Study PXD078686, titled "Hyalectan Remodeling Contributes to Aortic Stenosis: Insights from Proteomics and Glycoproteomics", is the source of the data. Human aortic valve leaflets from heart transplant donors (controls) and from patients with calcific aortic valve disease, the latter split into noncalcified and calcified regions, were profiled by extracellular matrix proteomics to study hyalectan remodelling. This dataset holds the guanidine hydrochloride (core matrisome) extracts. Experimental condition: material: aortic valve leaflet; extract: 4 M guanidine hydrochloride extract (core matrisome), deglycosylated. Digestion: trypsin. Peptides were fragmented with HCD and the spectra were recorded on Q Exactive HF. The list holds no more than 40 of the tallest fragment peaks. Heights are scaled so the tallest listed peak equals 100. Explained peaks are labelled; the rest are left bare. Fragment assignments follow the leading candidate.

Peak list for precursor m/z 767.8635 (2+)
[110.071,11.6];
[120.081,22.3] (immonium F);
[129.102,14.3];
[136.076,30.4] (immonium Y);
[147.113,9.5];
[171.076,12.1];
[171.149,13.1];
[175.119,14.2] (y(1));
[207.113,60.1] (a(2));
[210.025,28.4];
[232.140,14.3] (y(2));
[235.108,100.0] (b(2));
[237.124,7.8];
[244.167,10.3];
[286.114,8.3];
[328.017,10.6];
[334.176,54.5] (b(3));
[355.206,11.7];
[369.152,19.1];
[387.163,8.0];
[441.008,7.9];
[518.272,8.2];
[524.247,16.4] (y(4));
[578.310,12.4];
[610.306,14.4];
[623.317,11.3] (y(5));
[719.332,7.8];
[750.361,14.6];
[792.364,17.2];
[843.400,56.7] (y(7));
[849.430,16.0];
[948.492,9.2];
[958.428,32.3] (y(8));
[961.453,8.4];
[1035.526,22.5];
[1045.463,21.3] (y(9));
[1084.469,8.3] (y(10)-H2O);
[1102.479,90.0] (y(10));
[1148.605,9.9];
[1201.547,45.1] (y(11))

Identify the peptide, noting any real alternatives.
SFVVGSDGYVYEGR [99%]

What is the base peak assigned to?
Ion b(2) is the peak at m/z 235.108: the first 2 residues (SF), charge 1+.

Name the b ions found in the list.
b2 and b3.

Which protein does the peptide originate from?
N-acetylmuramoyl-L-alanine amidase (PGLYRP2, Q96PD5), residues 448 to 461.